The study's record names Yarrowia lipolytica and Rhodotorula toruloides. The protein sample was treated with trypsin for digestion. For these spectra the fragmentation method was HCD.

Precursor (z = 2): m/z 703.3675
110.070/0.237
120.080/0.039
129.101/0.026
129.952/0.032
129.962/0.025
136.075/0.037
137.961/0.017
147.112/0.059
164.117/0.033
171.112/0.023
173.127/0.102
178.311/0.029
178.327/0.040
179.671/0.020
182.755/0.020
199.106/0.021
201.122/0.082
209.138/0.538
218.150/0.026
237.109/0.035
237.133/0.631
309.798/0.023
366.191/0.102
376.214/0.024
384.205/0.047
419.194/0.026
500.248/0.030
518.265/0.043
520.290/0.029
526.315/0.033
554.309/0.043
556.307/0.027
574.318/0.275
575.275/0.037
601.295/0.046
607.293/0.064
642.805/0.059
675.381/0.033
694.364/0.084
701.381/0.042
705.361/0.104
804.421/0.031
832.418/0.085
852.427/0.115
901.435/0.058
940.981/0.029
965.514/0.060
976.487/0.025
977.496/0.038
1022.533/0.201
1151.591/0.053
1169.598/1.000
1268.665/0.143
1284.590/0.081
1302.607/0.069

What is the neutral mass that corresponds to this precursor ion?
In daltons, 1404.720, from (m/z − 1.00728) × 2.

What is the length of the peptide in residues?
Its length is 13 residues.

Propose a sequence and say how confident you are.
HVFGLFMPTGTAK - 0.99

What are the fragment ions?
y1 = 147.112 | y2 = 218.150 | y4 = 376.214 | y6 = 574.318 | y7 = 705.361 | y8 = 852.427 | y9 = 965.514 | y10 = 1022.533 | y11 = 1169.598 | y12 = 1268.665 | b2 = 237.133 | b3 = 384.205 | b5 = 554.309 | b6 = 701.381 | b7 = 832.418 | y1-H2O = 129.101 | y2-NH3 = 201.122 | y6-H2O = 556.307 | y11-H2O = 1151.591 | b3-H2O = 366.191 | a2 = 209.138 | a5 = 526.315 | a7 = 804.421 | p-H2O(2+) = 694.364 | int. GL = 171.112 | int. PT = 199.106 | immonium H = 110.070 | immonium F = 120.080